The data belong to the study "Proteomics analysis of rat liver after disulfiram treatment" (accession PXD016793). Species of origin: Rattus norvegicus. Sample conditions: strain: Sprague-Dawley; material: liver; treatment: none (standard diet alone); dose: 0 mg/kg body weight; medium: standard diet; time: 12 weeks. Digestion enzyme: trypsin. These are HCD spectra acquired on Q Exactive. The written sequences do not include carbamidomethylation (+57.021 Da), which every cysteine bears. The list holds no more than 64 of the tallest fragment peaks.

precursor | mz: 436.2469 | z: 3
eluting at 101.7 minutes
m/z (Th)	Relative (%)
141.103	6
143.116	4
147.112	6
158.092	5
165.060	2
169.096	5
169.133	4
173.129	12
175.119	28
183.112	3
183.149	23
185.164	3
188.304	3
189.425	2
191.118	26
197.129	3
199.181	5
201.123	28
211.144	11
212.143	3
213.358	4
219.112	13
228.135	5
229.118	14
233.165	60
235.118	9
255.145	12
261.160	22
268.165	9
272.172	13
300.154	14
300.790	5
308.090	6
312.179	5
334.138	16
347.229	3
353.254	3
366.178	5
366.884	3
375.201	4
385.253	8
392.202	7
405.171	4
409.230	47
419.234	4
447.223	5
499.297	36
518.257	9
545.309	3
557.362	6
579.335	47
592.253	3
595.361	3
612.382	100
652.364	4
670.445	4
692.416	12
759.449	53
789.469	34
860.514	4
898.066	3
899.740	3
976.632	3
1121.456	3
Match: FADLAPIGLPHR (prob. 0.99)
Chemical formula: C61H95N17O15; Calculated monoisotopic mass: 1305.7194 Da; Precursor mass error: -0.4 ppm; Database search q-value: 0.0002
Peak assignments:
ion	m/z
y1	175.119
y2	312.179
y3	409.230
y5	579.335
y6	692.416
y7	789.469
y8	860.514
b2	219.112
b3	334.138
b4	447.223
b5	518.257
y1-NH3	158.092
y3-NH3	392.202
a2	191.118
internal-PIG	268.165
internal-ADL	300.154